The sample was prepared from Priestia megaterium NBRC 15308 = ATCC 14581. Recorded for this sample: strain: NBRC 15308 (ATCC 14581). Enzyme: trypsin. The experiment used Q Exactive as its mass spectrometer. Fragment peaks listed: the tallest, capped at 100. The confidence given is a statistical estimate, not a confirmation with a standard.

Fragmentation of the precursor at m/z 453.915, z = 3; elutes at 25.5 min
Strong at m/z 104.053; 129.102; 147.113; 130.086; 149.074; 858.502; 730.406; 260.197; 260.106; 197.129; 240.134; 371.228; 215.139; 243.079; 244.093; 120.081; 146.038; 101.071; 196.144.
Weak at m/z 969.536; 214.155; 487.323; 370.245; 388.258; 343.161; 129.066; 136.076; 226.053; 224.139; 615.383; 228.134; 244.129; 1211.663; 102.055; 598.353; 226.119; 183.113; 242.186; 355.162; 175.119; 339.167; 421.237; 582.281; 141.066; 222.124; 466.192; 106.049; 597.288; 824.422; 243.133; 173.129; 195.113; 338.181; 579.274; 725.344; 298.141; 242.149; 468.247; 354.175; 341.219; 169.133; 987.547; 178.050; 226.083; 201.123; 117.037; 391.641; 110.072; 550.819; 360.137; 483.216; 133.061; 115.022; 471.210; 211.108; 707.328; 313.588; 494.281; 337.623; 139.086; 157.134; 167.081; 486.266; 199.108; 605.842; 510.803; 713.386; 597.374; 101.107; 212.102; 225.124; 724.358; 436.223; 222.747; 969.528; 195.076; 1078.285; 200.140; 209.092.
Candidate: MQIEKDQVQIK (99%)
Modified residues: none
Elemental formula: C58H102N16O19S
Peak identities: 147.113 y1+, 260.197 y2+, 388.258 y3+, 487.323 y4+, 615.383 y5+, 730.406 y6+, 858.502 y7+, 987.547 y8+, 494.281 y8++, 550.819 y9++, 260.106 b2+, 129.102 y1-H2O+, 130.086 y1-NH3+, 242.186 y2-H2O+, 370.245 y3-H2O+, 371.228 y3-NH3+, 598.353 y5-NH3+, 713.386 y6-NH3+, 421.237 y7-NH3++, 969.536 y8-H2O+, 1211.663 y10-NH3+, 605.842 y10-H2O++, 243.079 b2-NH3+, 200.140 int QV-CO, 214.155 int QI-CO, 215.139 int IE-CO, 225.124 int IE-H2O, 228.134 int QV, 242.149 int QI, 243.133 int IE, 244.093 int DQ, 244.129 int KD, 341.219 int VQI, 343.161 int DQV, 101.071 immonium Q, 101.107 immonium K, 102.055 immonium E, 104.053 immonium M